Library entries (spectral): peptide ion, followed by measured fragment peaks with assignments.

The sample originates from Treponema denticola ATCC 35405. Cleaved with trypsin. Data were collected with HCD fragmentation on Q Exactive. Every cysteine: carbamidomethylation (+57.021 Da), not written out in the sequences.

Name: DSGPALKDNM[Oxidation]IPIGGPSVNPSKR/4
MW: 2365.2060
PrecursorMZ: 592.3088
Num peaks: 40
120.081 37
129.102 76
130.087 19
136.076 41
147.113 24
157.098 15 int. PS-CO
173.129 15
175.072 22 a2
175.119 34 y1
183.150 100 int. IP-CO
185.056 21 b2-H2O
185.092 24 int. PS
203.067 13 b2
204.135 10
211.145 18 int. IP
215.140 10
226.119 15 int. GPA
268.166 12 int. PIG
322.188 21
325.188 16 int. PIGG
361.697 12
441.212 13
442.752 19 y8++
471.261 12 y9++
487.300 41 y4
499.773 30 y10++
556.316 13 y11++
574.263 19
601.343 33 y5
604.842 35 y12++
700.414 12 y6
787.450 12 y7
815.442 13
884.498 27 y8
886.479 20
898.426 18 b9
941.522 13 y9
981.498 11
998.539 90 y10
1111.621 18 y11
Estimated probability: 99%

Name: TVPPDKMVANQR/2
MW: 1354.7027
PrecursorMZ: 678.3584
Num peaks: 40
120.081 18
129.102 63
130.086 14
136.075 26
147.113 26
157.134 33
158.093 15 y1-NH3
173.129 28 a2
175.119 81 y1
185.128 16
201.123 16 b2
209.103 13
235.108 15
237.124 15
262.119 16
267.108 12
288.203 51
300.154 17
310.138 12 int. PPD
331.198 49
382.134 12
391.160 23
416.299 16
464.237 18
488.256 13 y4
529.774 32 y9++
538.262 13
578.301 100 y10++
587.325 24 y5
614.398 17
661.331 14
718.364 23 y6
719.370 62
790.405 77
846.462 20 y7
927.467 29
961.490 17 y8
1058.544 37 y9
1155.584 15 y10
1171.527 15
Estimated probability: 99%

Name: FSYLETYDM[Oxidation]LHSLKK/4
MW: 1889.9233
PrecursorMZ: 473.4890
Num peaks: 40
120.081 53 imm. F
129.102 47 y1-H2O
130.050 3
130.086 16 y1-NH3
136.076 100 imm. Y
147.113 22 y1
157.134 10
162.092 3
173.129 3
175.120 4
182.045 4
185.092 7
185.129 4
207.113 6 a2
213.087 4
215.103 3
217.098 5 b2-H2O
223.108 20 int. SY-CO
225.100 4 int. HS
235.107 5 b2
237.123 13
243.134 3 int. LE
246.182 3
249.160 8
251.103 9 int. SY
263.070 5 int. DM[Oxidation]
275.209 7 y2
278.155 3
338.184 3 int. LHS
380.160 15 b3-H2O
398.172 5 b3
462.269 5 y8-CH4SO++
475.328 7 y4
494.269 5 y8++
543.805 3
587.265 4
612.382 7 y5
621.362 4
761.439 4
923.528 4 y8-CH4SO
Estimated probability: 99%